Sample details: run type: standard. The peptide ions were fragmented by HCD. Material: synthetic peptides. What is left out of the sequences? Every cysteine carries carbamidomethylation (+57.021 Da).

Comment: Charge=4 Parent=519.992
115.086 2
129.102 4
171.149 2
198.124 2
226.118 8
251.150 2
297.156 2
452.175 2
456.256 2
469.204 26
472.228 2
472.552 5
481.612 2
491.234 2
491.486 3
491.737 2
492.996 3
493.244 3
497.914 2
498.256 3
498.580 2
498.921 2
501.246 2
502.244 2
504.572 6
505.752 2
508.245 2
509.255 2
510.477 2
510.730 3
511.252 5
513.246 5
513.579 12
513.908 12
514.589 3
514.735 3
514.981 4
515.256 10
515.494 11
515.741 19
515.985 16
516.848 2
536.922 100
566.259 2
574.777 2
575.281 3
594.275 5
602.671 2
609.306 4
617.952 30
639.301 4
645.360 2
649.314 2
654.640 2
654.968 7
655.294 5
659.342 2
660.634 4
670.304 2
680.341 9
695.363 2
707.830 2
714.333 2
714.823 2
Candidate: PQAGDPPHECPVCGRPFR
Probability: 90%
Modified residues: only the fixed ones; Monoisotopic mass: 2075.9418 Da; Intensity explained: 58%; Cleavages seen: 8 of 17; Neutral mass: 2075.939 Da; Order taken from the database: G4-D5, C10-R18
Annotation: 574.777 -> y9²⁺, 639.301 -> y10²⁺, 707.830 -> y11²⁺, 472.228 -> y11³⁺, 504.572 -> y12³⁺, 536.922 -> y13³⁺, 594.275 -> y15³⁺, 617.952 -> y16³⁺, 660.634 -> y17³⁺, 226.118 -> b2, 297.156 -> b3, 469.204 -> b5, 566.259 -> b6, 452.175 -> b5-NH3, 198.124 -> a2, 515.494 -> precursor-H2O⁴⁺, 515.741 -> precursor-NH3⁴⁺, 575.281 -> y9²⁺+i